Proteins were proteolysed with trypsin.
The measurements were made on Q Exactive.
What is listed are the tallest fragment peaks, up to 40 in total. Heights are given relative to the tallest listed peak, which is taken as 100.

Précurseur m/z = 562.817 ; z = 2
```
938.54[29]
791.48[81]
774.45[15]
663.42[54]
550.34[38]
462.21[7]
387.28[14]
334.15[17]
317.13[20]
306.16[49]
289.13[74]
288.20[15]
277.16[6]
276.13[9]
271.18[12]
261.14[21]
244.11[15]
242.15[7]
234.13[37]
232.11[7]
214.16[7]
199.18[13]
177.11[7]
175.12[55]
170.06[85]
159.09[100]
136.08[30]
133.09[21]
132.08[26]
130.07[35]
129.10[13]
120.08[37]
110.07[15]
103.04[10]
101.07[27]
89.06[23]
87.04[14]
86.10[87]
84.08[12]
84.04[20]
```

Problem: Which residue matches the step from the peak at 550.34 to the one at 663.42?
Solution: Gap of 113.08 observed, consistent with residue mass 113.08 for leucine or isoleucine (L/I).

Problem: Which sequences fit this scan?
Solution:
1) WFQLYVLR [99%]

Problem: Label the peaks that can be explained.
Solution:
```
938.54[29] [y7]
791.48[81] [y6]
774.45[15] [y6-NH3]
663.42[54] [y5]
550.34[38] [y4]
462.21[7] [b3]
387.28[14] [?]
334.15[17] [b2]
317.13[20] [?]
306.16[49] [a2]
289.13[74] [?]
288.20[15] [y2]
277.16[6] [int(LY)]
276.13[9] [int(FQ)]
271.18[12] [y2-NH3]
261.14[21] [?]
244.11[15] [?]
242.15[7] [int(QL)]
234.13[37] [?]
232.11[7] [?]
214.16[7] [int(QL-CO)]
199.18[13] [?]
177.11[7] [?]
175.12[55] [y1]
170.06[85] [?]
159.09[100] [immonium W]
136.08[30] [immonium Y]
133.09[21] [?]
132.08[26] [?]
130.07[35] [?]
129.10[13] [?]
120.08[37] [immonium F]
110.07[15] [?]
103.04[10] [?]
101.07[27] [immonium Q]
89.06[23] [?]
87.04[14] [?]
86.10[87] [immonium L/I]
84.08[12] [?]
84.04[20] [immonium Q-NH3]
```